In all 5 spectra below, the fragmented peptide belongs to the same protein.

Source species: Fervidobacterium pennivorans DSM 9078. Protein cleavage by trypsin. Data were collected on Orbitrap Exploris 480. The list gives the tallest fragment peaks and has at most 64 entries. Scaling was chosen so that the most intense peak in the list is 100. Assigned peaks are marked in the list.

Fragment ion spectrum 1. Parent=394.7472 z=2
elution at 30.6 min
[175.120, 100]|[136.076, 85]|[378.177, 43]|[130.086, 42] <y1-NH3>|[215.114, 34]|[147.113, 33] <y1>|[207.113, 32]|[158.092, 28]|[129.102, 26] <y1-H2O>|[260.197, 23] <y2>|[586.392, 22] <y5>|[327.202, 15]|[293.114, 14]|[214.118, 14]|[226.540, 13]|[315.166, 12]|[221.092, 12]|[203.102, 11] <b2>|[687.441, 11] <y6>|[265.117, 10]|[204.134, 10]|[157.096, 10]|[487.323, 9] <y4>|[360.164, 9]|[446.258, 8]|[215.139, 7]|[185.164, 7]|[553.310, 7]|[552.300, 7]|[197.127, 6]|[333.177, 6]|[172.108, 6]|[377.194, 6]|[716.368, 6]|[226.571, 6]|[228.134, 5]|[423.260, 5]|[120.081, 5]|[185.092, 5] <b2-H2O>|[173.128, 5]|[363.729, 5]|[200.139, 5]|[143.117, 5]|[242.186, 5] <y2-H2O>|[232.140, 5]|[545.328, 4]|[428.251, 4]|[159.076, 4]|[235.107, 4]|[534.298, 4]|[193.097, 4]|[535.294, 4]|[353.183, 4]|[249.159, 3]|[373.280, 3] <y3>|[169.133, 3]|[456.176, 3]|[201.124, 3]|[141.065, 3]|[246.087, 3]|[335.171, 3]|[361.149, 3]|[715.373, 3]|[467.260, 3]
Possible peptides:
1. TTVNIIK - near certain, 99%

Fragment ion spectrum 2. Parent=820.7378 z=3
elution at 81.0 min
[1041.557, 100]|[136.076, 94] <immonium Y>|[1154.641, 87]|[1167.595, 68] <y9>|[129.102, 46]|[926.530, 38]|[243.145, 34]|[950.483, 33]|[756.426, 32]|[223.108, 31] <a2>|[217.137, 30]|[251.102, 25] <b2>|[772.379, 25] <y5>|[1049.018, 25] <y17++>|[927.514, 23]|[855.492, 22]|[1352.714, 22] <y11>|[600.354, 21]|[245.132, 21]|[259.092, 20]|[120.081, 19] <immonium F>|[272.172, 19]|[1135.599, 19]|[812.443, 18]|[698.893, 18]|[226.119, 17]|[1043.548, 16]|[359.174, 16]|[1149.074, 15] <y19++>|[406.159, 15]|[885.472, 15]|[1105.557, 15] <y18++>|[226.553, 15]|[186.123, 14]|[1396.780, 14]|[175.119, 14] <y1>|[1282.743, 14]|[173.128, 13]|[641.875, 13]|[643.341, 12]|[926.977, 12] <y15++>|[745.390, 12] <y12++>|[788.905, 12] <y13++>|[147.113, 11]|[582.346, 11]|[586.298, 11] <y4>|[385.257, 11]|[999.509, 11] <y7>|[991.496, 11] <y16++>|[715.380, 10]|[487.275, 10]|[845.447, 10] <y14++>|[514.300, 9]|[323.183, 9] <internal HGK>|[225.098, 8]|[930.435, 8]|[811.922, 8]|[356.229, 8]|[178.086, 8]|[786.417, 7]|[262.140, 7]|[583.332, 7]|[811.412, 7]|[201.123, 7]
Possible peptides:
1. YSIDEYLSHGKPANIWYFTR - near certain, 99%

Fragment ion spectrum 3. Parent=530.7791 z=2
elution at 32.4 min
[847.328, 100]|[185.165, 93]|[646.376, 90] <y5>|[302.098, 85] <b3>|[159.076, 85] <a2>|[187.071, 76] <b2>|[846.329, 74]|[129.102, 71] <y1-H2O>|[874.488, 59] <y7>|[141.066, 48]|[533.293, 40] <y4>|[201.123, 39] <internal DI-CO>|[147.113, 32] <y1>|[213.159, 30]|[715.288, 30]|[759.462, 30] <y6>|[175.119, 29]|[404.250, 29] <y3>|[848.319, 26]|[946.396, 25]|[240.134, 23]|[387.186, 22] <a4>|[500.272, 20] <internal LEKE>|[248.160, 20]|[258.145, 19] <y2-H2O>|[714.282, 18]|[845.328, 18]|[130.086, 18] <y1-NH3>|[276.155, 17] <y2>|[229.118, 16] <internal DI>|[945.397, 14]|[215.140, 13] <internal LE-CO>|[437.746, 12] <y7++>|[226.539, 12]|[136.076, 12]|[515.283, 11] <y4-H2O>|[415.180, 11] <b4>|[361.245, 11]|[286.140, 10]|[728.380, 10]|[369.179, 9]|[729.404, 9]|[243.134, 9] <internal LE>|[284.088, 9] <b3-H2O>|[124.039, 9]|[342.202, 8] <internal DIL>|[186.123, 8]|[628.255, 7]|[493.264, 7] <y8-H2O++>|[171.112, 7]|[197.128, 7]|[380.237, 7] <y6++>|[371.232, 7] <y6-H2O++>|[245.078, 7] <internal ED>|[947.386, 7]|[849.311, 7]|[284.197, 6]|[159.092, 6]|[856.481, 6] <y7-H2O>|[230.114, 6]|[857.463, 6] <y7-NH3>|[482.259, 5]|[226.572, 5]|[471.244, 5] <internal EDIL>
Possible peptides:
1. GEDILEKEK - near certain, 99%

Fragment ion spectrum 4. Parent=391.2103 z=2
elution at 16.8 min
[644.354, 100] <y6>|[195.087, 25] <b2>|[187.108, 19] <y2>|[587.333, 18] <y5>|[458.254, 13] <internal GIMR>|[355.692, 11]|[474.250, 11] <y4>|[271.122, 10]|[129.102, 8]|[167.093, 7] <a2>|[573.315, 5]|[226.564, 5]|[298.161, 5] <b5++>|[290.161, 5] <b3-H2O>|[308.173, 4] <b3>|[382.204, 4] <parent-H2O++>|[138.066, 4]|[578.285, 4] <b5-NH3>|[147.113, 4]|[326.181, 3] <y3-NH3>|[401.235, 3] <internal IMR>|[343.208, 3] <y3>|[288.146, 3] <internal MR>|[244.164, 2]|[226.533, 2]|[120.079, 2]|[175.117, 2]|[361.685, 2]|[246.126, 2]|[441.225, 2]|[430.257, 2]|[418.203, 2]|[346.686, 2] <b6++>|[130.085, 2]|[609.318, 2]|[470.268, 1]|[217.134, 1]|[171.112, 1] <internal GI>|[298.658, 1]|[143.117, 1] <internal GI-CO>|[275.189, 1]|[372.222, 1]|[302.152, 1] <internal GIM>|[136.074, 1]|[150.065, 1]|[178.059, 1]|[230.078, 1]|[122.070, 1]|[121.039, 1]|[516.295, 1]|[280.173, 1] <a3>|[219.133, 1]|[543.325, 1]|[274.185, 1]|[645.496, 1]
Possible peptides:
1. HGIMRPA - near certain, 99%

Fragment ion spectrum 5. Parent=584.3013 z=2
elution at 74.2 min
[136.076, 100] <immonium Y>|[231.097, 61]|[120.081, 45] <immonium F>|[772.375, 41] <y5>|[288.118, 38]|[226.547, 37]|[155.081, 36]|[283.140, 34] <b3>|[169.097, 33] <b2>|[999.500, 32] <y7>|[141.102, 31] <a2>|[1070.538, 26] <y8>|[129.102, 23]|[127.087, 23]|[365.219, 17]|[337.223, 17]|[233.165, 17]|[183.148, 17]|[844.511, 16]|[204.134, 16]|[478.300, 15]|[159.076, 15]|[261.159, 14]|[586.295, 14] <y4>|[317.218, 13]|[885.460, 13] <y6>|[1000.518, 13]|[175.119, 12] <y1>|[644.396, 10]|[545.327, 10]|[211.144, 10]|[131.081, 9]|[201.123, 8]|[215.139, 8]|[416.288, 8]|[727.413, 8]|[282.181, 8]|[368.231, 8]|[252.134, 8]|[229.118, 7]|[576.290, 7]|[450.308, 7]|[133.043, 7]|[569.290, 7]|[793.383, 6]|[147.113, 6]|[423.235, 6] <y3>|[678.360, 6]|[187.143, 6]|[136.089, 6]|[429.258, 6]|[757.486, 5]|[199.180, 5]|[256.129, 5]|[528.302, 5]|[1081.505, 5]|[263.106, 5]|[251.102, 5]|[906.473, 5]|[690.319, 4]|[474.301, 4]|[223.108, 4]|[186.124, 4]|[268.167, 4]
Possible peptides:
1. PANIWYFTR - near certain, 99%

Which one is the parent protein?
Aspartate carbamoyltransferase (Ferpe_0278, H9UA76).

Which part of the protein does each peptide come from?
HGIMRPA (134-140), YSIDEYLSHGKPANIWYFTR (231-250), PANIWYFTR (242-250), GEDILEKEK (257-265), TTVNIIK (449-455).

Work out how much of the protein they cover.
Of the 522 residues in the protein, the peptides cover 43, or 8%.